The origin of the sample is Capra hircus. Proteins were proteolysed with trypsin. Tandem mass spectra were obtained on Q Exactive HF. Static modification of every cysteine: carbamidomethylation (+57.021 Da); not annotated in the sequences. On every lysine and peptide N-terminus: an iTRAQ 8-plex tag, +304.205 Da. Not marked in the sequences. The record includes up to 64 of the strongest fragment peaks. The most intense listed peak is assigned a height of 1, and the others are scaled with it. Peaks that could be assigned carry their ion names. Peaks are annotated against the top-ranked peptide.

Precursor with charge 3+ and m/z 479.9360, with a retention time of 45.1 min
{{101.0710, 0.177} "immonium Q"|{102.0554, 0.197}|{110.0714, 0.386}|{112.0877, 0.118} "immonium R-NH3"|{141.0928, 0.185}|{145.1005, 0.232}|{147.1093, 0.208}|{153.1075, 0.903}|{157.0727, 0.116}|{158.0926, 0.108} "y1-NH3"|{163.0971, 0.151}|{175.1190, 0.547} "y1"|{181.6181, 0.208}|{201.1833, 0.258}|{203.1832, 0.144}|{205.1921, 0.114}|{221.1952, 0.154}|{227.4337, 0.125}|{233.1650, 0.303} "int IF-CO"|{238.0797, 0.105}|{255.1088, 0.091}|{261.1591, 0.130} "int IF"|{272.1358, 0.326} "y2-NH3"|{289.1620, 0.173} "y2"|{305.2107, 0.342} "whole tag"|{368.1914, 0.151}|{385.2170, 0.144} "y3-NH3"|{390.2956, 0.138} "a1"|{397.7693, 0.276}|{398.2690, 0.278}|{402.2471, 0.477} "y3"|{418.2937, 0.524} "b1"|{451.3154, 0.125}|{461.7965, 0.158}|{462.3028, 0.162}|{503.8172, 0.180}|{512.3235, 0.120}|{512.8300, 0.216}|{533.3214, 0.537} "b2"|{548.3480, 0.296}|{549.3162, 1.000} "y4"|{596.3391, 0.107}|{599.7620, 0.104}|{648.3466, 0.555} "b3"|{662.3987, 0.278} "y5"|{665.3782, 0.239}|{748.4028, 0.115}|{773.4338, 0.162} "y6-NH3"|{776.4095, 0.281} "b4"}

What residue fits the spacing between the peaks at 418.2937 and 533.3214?
gap=115.0277; residue=aspartate (D); residue mass=115.0269

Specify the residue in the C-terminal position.
R, that is, arginine.

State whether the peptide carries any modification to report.
No, there is none to report.

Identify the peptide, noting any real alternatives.
LDDQIFLNR (99%)

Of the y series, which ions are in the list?
y1, y2, y3, y4 and y5.

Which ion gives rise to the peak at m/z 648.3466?
The annotation at m/z 648.3466 is b3, which stands for the first 3 residues (LDD), charge 1+.

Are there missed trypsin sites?
Zero.